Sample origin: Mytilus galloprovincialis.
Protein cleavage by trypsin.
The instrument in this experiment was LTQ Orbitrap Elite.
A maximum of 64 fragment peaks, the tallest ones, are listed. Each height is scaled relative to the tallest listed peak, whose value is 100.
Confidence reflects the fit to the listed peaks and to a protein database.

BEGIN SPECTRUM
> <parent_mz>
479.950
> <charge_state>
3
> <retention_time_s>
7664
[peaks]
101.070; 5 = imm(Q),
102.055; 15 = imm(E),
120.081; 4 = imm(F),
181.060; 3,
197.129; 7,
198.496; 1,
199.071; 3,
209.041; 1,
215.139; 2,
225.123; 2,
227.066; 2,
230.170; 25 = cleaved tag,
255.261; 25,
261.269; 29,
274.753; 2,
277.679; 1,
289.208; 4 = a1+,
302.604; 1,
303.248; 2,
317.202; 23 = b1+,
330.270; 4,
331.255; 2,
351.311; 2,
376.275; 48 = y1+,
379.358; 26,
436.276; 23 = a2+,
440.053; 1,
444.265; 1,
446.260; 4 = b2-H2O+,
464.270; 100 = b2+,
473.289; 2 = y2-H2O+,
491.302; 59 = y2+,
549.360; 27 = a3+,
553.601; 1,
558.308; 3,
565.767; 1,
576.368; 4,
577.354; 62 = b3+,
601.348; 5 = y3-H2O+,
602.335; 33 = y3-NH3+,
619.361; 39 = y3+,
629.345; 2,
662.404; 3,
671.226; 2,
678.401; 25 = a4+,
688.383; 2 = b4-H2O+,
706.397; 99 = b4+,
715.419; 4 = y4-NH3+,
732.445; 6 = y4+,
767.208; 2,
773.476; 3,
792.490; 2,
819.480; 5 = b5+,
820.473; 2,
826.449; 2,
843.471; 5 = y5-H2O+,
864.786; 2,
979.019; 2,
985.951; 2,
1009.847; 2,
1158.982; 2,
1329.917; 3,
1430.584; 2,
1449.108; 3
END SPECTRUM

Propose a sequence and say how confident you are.
(+229.16)-SFIELQDK(+229.16), probability 0.99

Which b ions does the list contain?
b1, b2, b3, b4 and b5.